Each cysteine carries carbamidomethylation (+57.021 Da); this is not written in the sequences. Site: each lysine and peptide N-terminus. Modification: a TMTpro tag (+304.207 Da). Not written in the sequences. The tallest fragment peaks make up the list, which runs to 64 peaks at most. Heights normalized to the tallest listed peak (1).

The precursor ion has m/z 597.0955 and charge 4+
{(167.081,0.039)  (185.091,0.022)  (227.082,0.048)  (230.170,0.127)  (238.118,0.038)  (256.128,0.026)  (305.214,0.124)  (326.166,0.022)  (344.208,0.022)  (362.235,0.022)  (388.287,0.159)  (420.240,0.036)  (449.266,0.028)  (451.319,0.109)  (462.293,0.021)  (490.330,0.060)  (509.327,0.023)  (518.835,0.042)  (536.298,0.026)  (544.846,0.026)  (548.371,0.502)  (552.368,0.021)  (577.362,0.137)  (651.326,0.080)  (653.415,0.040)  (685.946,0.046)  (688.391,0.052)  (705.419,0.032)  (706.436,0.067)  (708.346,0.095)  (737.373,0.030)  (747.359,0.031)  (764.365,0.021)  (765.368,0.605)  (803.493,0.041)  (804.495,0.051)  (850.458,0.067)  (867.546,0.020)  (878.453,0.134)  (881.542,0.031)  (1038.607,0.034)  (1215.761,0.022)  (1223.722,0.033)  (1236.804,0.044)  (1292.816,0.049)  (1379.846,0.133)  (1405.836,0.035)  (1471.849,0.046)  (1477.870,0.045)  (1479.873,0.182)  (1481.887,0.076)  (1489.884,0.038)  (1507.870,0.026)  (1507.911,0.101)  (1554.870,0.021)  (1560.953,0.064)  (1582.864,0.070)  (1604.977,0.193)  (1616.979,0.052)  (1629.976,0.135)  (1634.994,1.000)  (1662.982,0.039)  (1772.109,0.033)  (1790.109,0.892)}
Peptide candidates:
* GSSDGGLQSGKPSAPK, 99%
PTMs: only the fixed ones
Chemical formula: C84[13C]21H176N22[15N]6O33
Bond coverage: 13 of 15
Precursor neutral mass: 2384.353 Da
Residues whose order the peaks leave open: G10-K11, S13-A14
Explained peaks:
451.319 y1
548.371 y2
706.436 y4
803.493 y5
1292.816 y7
1379.846 y8
1507.911 y9
362.235 b1
449.266 b2
536.298 b3
651.326 b4
708.346 b5
765.368 b6
878.453 b7
1582.864 b11
1489.884 y9-H2O
747.359 b6-H2O
737.373 a6
850.458 a7
1554.870 a11
238.118 PSA-H2O internal
256.128 PSA internal
577.362 SGK internal
705.419 QSGK internal
305.214 intact tag

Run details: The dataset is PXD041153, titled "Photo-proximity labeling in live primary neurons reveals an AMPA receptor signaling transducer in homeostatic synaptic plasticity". Source organism: Rattus norvegicus. Sample conditions: material: primary neurons. Cleavage enzyme: trypsin. Note that the instrument was Orbitrap Exploris 480. Charge deconvolution was applied to those fragments whose charge was readable.